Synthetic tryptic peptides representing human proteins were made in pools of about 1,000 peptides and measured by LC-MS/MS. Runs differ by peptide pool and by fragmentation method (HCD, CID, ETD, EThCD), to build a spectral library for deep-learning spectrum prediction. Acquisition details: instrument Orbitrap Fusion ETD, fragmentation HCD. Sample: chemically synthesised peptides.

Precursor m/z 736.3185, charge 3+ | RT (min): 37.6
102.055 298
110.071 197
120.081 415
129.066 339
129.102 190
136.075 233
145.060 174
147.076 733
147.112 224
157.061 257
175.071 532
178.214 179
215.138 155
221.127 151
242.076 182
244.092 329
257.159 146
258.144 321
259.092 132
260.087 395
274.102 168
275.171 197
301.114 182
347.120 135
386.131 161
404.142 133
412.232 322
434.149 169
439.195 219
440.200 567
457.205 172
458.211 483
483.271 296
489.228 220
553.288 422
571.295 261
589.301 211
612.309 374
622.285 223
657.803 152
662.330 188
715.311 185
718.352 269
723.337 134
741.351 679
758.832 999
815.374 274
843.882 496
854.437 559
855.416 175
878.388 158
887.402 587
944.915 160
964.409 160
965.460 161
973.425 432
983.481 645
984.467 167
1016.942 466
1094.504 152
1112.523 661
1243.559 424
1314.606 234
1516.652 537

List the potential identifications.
{"SSSGDSGISDAMEELEEAHQK": "confident"}

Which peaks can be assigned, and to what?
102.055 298 E immonium
110.071 197 H immonium
120.081 415 n/a
129.066 339 n/a
129.102 190 y1-H2O
136.075 233 n/a
145.060 174 internal SG
147.076 733 a2
147.112 224 y1
157.061 257 b2-H2O
175.071 532 b2
178.214 179 n/a
215.138 155 n/a
221.127 151 n/a
242.076 182 internal SGD-H2O
244.092 329 b3-H2O
257.159 146 y2-H2O
258.144 321 y2-NH3
259.092 132 internal EE
260.087 395 internal SGD
274.102 168 internal SDA
275.171 197 y2
301.114 182 b4-H2O
347.120 135 internal SSGD
386.131 161 n/a
404.142 133 n/a
412.232 322 y3
434.149 169 b5
439.195 219 n/a
440.200 567 n/a
457.205 172 n/a
458.211 483 n/a
483.271 296 y4
489.228 220 n/a
553.288 422 n/a
571.295 261 n/a
589.301 211 n/a
612.309 374 y5
622.285 223 y10 2+
657.803 152 y11 2+
662.330 188 n/a
715.311 185 y12 2+
718.352 269 n/a
723.337 134 y6-H2O
741.351 679 y6
758.832 999 y13 2+
815.374 274 y14 2+
843.882 496 y15 2+
854.437 559 y7
855.416 175 n/a
878.388 158 y16-H2O 2+
887.402 587 y16 2+
944.915 160 y17 2+
964.409 160 n/a
965.460 161 y8-H2O
973.425 432 y18 2+
983.481 645 y8
984.467 167 y8 M+1
1016.942 466 y19 2+
1094.504 152 y9-H2O
1112.523 661 y9
1243.559 424 y10
1314.606 234 y11
1516.652 537 y13

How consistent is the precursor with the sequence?
Since the calculated m/z is 736.3183, the error works out to +0.2 ppm.

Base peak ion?
The ion y13 2+ gives the peak at m/z 758.832; it corresponds to the last 13 residues (SDAMEELEEAHQK), charge 2+.

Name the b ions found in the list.
b2 and b5.